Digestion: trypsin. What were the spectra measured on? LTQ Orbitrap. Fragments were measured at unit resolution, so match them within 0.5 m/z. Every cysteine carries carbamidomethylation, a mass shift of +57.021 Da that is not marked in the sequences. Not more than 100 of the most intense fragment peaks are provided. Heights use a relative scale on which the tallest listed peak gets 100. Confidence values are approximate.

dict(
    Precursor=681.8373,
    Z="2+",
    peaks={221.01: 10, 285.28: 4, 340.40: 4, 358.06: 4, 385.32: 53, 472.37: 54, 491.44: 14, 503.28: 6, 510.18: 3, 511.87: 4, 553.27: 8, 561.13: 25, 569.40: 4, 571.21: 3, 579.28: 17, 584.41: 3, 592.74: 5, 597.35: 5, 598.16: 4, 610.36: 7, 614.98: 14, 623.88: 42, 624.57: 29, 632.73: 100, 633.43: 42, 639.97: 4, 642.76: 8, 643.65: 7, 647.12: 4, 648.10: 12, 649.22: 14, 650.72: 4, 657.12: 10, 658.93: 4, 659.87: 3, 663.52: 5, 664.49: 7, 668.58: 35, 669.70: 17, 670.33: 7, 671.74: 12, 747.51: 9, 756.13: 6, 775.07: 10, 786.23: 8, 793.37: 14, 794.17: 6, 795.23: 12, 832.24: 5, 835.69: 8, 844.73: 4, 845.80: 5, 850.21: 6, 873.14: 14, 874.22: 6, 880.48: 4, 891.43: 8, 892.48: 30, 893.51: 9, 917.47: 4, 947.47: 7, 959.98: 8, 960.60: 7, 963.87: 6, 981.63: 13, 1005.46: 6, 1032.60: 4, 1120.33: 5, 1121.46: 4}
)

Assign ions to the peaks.
y(3) 385.32, y(4) 472.37, y(9)²⁺ 503.28, b(5)-H2O 510.18, y(10)²⁺ 561.13, y(5) 571.21, b(6)-H3PO4 597.35, parent-H3PO4²⁺ 632.73, y(6) 668.58, y(6) iso1 669.70, b(8)-H3PO4 793.37, y(7) 835.69, b(9)-H3PO4 880.48, b(8) 891.43, y(8) 892.48, y(8) iso1 893.51, b(9)-H2O 960.60, y(9) 1005.46

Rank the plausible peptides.
ELDLGS[+79.9663]PVSPLR (firm, 99%)

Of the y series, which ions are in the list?
y3, y4, y5, y6, y7, y8, y9 and y10.